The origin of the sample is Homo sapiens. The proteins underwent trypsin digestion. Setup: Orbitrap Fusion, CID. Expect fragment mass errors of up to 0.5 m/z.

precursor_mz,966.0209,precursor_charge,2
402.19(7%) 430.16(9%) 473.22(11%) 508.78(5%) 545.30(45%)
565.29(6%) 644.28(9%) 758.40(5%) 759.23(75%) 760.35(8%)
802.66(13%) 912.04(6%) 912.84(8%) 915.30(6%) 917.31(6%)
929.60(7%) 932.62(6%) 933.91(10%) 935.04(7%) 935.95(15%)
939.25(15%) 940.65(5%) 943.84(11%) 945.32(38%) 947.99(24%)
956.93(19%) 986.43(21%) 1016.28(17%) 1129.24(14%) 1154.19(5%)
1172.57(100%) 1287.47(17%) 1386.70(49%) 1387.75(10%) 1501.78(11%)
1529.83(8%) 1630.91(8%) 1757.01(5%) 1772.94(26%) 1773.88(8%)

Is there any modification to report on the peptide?
Yes (a TMT 6/10/11-plex tag on the N-terminus).

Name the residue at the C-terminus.
R = arginine.

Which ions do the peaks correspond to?
802.66 (y7), 915.30 (y8), 986.43 (y9), 1172.57 (y11), 1287.47 (y12), 1386.70 (y13), 1501.78 (y14), 1630.91 (y15), 430.16 (b2), 545.30 (b3), 644.28 (b4), 759.23 (b5), 945.32 (b7), 1016.28 (b8), 1129.24 (b9), 1529.83 (b13), 1757.01 (b15), 917.31 (a7), 956.93 (p-H2O++), 760.35 (b5 isotope), 1387.75 (y13 isotope)

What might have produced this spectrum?
(tmt)-AEDVDGEALSTLVLNR, probability 0.99

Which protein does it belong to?
60 kDa heat shock protein, mitochondrial (HSPD1, P10809), residues 275 to 290.

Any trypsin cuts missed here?
Zero missed sites.